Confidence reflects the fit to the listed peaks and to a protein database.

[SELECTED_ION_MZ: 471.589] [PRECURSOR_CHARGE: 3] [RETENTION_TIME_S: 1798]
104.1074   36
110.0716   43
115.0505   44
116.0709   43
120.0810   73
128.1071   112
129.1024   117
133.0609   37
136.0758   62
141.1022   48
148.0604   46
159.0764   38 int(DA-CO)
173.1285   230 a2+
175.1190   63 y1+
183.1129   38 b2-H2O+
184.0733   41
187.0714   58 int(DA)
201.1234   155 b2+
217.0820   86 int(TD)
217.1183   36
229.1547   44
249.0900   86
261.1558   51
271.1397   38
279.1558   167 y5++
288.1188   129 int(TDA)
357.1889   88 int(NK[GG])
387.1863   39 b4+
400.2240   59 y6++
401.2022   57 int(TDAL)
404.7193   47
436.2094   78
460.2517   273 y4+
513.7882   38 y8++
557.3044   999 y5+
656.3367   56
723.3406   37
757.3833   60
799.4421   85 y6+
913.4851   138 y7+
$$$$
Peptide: VTDALNK[GG]PPTSR
ID confidence: near certain, 99%
Molecular formula: C59H101N19O21; Calculated monoisotopic mass: 1411.7419 Da; Intensity explained: 69%; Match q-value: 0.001; Species: Caenorhabditis elegans; Neutral mass: 1411.745 Da; Order not shown by the fragments: V1-T2, D3-A4, P9-S11

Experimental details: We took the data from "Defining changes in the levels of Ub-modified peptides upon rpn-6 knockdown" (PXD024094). The sample was sourced from Caenorhabditis elegans. Study of how proteasome loss changes ubiquitinated peptides in young adult Caenorhabditis elegans. Day-5 adult worms were fed control vector RNAi or rpn-6 RNAi, and diGly-modified peptides were enriched and quantified label-free. Conditions of this sample: material: whole worms; genotype: wild type; time: day 5 of adulthood; extract: diGly (K-ε-GG) peptide enrichment; treatment: rpn-6 RNAi. The proteins underwent trypsin digestion. The spectra come from Q Exactive HF, and fragmentation was by HCD.